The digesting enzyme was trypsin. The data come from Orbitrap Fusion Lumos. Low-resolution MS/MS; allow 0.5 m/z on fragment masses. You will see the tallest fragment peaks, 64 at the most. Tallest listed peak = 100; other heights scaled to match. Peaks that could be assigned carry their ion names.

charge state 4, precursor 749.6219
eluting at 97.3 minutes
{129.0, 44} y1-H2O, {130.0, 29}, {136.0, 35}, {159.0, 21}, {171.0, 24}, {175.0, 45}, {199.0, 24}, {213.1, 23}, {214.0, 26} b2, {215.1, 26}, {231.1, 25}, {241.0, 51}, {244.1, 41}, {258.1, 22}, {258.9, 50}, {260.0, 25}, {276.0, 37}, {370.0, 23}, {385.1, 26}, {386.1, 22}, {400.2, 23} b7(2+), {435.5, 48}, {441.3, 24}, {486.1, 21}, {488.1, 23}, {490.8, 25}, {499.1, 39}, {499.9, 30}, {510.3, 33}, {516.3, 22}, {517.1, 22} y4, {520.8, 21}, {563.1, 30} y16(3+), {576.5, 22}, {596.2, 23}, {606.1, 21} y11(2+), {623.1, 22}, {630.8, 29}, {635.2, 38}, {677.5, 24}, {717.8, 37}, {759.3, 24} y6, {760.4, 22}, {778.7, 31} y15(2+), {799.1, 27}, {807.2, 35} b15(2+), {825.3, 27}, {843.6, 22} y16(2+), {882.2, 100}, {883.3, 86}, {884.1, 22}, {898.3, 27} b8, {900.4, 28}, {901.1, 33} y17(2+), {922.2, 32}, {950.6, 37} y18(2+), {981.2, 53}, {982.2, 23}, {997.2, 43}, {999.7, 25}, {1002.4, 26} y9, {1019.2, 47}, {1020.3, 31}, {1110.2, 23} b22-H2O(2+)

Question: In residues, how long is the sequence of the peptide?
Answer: The peptide is 28 residues long.

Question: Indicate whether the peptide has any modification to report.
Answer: Yes, this peptide has oxidation on M7.

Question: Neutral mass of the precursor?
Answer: Neutral mass: 2994.458 Da; formula: (m/z − 1.00728) × 4.

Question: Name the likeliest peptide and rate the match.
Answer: VNSLTHM(+15.99)VVVVDESSGDHATAALEEQLK, probability 99%

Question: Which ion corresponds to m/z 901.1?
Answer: The m/z 901.1 peak is y17(2+), meaning the last 17 residues (DESSGDHATAALEEQLK), charge 2+.

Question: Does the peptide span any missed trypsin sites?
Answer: Missed sites: 0.

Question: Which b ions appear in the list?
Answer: b2, b7, b8 and b15.

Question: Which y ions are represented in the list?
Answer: y4, y6, y9, y11, y15, y16, y17 and y18.